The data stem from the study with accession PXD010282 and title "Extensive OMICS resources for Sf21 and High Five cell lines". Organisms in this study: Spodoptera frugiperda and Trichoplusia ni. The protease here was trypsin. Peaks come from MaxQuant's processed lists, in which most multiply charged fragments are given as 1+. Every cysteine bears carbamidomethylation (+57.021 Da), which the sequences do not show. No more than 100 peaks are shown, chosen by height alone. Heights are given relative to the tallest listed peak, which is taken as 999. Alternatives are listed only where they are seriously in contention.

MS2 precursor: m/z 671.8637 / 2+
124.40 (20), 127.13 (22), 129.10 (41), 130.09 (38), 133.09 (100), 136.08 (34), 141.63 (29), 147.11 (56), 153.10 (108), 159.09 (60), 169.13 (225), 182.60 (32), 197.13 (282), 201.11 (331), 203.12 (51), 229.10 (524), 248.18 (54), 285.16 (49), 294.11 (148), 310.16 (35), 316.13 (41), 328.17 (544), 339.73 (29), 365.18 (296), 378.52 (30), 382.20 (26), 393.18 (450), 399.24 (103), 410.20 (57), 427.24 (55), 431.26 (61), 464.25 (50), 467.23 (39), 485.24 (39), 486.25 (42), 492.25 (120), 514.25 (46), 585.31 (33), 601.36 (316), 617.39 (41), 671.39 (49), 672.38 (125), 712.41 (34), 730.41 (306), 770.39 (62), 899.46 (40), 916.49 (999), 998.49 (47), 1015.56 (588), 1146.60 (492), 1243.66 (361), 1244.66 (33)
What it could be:
  VPMVWEGLNAVK, secure
PTMs: none; Chemical formula: C62H99N15O16S; Monoisotopic mass: 1341.7115 Da; Error: +1.0 ppm; Matched intensity: 72%; Cleavages seen: 8 of 11; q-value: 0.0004; Observed mass: 1341.713 Da
Matched peaks:
m/z 129.10: y1-18
m/z 130.09: y1-17
m/z 147.11: y1
m/z 159.09: immonium W
m/z 169.13: a2
m/z 197.13: b2
m/z 201.11: int(PM-28)
m/z 229.10: int(PM)
m/z 285.16: int(GLN)
m/z 310.16: b3-18
m/z 316.13: int(WE)
m/z 328.17: b3
m/z 399.24: a4
m/z 427.24: b4
m/z 431.26: y4
m/z 514.25: int(PMVW)
m/z 601.36: y6
m/z 730.41: y7
m/z 899.46: y8-17
m/z 916.49: y8
m/z 1015.56: y9
m/z 1146.60: y10
m/z 1243.66: y11
m/z 1244.66: y11 M+1